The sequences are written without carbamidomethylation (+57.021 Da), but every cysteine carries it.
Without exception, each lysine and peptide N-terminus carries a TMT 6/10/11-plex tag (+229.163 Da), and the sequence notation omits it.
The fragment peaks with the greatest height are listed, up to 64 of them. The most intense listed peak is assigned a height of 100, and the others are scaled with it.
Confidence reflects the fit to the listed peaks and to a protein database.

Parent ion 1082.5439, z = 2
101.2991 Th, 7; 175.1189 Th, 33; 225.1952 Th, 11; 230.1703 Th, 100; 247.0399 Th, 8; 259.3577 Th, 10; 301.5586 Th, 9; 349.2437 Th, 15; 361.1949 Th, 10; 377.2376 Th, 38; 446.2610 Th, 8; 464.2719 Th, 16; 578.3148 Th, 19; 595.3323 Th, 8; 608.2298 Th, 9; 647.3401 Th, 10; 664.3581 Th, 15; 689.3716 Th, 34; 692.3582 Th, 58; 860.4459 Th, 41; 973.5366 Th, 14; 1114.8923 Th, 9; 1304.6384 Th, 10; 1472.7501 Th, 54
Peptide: FSNNPALCNVESIQWR (firm, 99%)
Theoretical neutral mass: 2163.0734 Da
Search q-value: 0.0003
Protein match: Epidermal growth factor receptor (EGFR, P00533)
Position in protein: 150-165
Residues the ladder does not order: P5-A6, C8-E11, S12-Q14
Annotated peaks:
- 175.1189: y1
- 361.1949: y2
- 689.3716: y5
- 1304.6384: y10
- 1472.7501: y12
- 377.2376: b1
- 464.2719: b2
- 578.3148: b3
- 692.3582: b4
- 860.4459: b6
- 973.5366: b7
- 446.2610: b2-H2O
- 349.2437: a1
- 664.3581: a4
- 230.1703: whole tag

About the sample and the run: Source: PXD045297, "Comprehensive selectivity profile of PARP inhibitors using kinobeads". Sample species: Homo sapiens. Sample conditions: material: lysate mix of HEK293, K-562, HepG2 cells and placenta; method: kinobeads pull-down, TMT labelled. Enzyme used for proteolysis: trypsin.